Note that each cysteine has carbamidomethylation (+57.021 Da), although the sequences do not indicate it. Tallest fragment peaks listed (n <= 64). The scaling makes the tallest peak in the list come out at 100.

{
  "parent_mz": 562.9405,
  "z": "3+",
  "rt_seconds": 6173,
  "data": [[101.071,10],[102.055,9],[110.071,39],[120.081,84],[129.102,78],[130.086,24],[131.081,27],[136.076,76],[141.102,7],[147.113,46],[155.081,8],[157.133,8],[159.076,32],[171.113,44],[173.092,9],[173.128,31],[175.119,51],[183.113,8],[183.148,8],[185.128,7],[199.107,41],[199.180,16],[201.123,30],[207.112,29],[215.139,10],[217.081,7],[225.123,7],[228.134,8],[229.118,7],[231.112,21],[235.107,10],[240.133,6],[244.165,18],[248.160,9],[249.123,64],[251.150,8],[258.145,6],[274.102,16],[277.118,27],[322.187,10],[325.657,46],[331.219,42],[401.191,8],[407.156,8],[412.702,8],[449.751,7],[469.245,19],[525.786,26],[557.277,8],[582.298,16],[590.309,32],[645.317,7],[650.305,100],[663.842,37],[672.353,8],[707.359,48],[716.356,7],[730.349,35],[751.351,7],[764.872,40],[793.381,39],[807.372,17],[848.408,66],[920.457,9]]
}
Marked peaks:
y1	175.12
y2	331.22
y7²⁺	412.70
y8²⁺	469.25
y9²⁺	525.79
y12²⁺	707.36
y13²⁺	764.87
y14²⁺	793.38
b2	159.08
b3	274.10
y5-NH3	557.28
y7-NH3	807.37
y8-NH3	920.46
a2	131.08
YGAD internal	407.16
imm. F	120.08
imm. Y	136.08
Best hit: TGN[+0.9840]TFDIISYGADRR
Certainty: 99%
Molecular formula: C72H111N21O26
Calculated mass: 1685.8009 Da
Intensity explained: 34%
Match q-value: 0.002
Observed mass: 1685.800 Da

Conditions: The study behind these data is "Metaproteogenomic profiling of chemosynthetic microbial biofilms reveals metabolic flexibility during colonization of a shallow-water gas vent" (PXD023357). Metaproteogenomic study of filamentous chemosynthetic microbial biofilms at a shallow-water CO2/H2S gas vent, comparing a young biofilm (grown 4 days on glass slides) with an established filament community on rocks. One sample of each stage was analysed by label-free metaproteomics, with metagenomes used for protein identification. Conditions of this sample: organism: microbial mat metagenome (Epsilon- and Gammaproteobacteria); material: filamentous microbial biofilm; setting: shallow-water marine gas vent, about 3 m depth; extract: total protein, Laemmli buffer and urea, in-gel trypsin digest; method: label-free nanoLC-MS/MS, C18, Q Exactive HF, data-dependent acquisition. The digesting enzyme was trypsin.